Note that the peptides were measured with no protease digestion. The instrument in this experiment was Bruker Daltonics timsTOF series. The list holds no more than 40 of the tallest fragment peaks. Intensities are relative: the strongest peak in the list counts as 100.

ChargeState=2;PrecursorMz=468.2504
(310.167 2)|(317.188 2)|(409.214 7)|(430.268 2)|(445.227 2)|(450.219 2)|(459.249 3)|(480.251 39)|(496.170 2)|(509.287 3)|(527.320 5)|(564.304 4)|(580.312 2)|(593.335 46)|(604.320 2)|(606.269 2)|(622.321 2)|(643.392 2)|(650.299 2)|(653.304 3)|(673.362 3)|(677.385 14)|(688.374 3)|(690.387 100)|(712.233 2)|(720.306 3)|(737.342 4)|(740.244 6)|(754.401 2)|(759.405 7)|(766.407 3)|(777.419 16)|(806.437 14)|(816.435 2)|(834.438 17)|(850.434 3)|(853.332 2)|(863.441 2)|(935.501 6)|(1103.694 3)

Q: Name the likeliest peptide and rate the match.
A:
1. TGSPLAARY, probability 0.99

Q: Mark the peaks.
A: y3 (409.214), y4 (480.251), y5 (593.335), y6 (690.387), y7 (777.419), y8 (834.438), y6-NH3 (673.362), y7-H2O (759.405), y8-H2O (816.435)

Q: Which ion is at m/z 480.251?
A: m/z: 480.251 | Ion: y4 | Description: the last 4 residues (AARY), charge 1+

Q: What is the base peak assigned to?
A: The ion y6 accounts for m/z 690.387: the last 6 residues (PLAARY), charge 1+.

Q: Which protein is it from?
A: Interferon-induced helicase C domain-containing protein 1 (IFIH1, Q9BYX4), residues 86 to 94.